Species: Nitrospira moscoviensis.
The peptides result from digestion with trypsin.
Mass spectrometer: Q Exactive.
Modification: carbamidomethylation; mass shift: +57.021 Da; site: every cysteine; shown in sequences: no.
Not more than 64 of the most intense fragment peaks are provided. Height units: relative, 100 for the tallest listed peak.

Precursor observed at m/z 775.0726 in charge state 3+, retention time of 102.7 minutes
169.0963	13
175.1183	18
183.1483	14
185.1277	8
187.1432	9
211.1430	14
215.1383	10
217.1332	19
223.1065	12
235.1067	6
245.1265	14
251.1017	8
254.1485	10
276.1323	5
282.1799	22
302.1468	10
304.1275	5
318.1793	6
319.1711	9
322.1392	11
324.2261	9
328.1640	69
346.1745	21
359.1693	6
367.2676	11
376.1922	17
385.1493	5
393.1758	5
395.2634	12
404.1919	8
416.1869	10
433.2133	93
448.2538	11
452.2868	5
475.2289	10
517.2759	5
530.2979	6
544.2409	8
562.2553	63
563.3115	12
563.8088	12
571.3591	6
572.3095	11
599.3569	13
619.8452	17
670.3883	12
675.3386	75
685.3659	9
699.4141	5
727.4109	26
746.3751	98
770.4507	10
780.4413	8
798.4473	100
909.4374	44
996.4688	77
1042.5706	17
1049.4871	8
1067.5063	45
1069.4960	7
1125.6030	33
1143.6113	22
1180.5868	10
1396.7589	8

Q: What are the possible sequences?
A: APLIGFAGAPFTLASYAIEGGGSR
Conf.: very high, 99%

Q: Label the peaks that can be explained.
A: 169.0963 [b2+]; 175.1183 [y1+]; 183.1483 [int. PL-CO]; 185.1277 [int. LA]; 187.1432 [int. TL-CO]; 211.1430 [int. PL]; 215.1383 [int. TL]; 223.1065 [int. SY-CO]; 235.1067 [int. YA]; 245.1265 [y2-NH3+]; 251.1017 [int. SY]; 276.1323 [int. GFA]; 282.1799 [b3+]; 302.1468 [y3-NH3+]; 304.1275 [int. ASY-H2O]; 318.1793 [int. IGF]; 319.1711 [y3+]; 322.1392 [int. ASY]; 324.2261 [int. PLI]; 328.1640 [int. PFT-H2O]; 346.1745 [int. PFT]; 359.1693 [y4-NH3+]; 367.2676 [a4+]; 376.1922 [y4+]; 393.1758 [int. ASYA]; 395.2634 [b4+]; 416.1869 [y5-NH3+]; 433.2133 [y5+]; 452.2868 [b5+]; 530.2979 [int. PFTLA]; 544.2409 [y6-H2O+]; 562.2553 [y6+]; 571.3591 [a6+]; 599.3569 [b6+]; 670.3883 [b7+]; 675.3386 [y7+]; 699.4141 [a8+]; 727.4109 [b8+]; 746.3751 [y8+]; 770.4507 [a9+]; 780.4413 [b9-H2O+]; 798.4473 [b9+]; 909.4374 [y9+]; 996.4688 [y10+]; 1042.5706 [b11+]; 1049.4871 [y11-H2O+]; 1067.5063 [y11+]; 1125.6030 [b12-H2O+]; 1143.6113 [b12+]; 1180.5868 [y12+]; 1396.7589 [b15-H2O+]